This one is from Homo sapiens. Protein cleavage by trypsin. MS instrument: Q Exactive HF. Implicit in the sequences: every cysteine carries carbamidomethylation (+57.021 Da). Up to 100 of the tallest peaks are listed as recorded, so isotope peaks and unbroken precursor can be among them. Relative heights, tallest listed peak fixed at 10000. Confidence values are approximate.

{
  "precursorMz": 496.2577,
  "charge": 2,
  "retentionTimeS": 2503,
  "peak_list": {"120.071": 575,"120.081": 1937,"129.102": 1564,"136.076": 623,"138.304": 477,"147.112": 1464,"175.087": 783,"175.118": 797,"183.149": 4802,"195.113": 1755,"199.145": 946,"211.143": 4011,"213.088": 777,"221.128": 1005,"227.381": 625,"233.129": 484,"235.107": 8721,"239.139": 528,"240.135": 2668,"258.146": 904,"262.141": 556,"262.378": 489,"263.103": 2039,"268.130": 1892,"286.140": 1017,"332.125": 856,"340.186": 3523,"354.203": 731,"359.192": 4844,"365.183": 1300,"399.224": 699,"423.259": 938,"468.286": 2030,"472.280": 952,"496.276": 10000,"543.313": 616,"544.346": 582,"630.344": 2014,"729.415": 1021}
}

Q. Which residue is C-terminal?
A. It is lysine (K).

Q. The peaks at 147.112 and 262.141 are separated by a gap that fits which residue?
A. It works out to 115.029, which fits aspartate (D) (residue mass 115.027).

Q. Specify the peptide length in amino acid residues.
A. The peptide has 9 residues.

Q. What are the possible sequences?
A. DFVSALPDK, 99%

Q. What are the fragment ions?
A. 147.112 y1+; 262.141 y2+; 359.192 y3+; 472.280 y4+; 543.313 y5+; 630.344 y6+; 729.415 y7+; 263.103 b2+; 129.102 y1-H2O+; 235.107 a2+; 240.135 int(VSA-H2O); 258.146 int(VSA); 120.081 imm(F)

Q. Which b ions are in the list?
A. b2.

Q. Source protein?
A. Multidrug resistance-associated protein 1 (ABCC1, P33527), residues 1410 to 1418.

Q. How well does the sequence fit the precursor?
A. The error is -1.4 ppm relative to the theoretical m/z of 496.2584.